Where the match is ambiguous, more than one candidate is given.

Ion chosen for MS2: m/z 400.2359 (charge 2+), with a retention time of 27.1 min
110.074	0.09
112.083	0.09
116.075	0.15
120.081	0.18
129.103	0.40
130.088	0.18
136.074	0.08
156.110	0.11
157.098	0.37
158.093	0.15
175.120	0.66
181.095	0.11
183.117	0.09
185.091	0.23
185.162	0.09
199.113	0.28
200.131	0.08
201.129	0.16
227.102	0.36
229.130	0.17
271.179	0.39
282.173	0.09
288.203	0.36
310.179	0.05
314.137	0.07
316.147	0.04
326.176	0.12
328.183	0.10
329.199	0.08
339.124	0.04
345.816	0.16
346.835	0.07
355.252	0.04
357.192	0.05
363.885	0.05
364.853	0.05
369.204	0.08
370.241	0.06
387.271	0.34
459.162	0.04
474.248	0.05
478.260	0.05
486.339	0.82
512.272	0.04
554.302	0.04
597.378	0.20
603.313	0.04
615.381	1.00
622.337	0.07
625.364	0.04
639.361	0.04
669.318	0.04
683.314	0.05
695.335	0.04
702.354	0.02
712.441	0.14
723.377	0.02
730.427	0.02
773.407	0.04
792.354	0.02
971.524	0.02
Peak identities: a2 (157.098), y1-NH3 (158.093), y1 (175.120), b2 (185.091), internal PE (227.102), y2-NH3 (271.179), y2 (288.203), b3 (314.137), y3-NH3 (370.241), y3 (387.271), y4 (486.339), b5 (512.272), y5-H2O (597.378), y5 (615.381), b6 (625.364), y6 (712.441)
Candidates, best first:
1. SPEVVLR 0.99
Elemental formula: C35H62N10O11
Theoretical neutral mass: 798.4600 Da
Backbone bonds with an ion: 6 of 6
From protein: Acyl-CoA hydrolase (Cgl2586, Q8NMI7)
Residues: 16-22

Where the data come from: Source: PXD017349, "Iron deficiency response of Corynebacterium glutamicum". The sample analysed here came from Corynebacterium glutamicum ATCC 13032. The sample: strain: ATCC 13032; genotype: wild type; material: cells; medium: glucose minimal medium; time: late exponential phase; treatment: regular iron; dose: 36 µM iron. The peptides result from digestion with trypsin. Measurements were performed with TripleTOF 6600 as the instrument.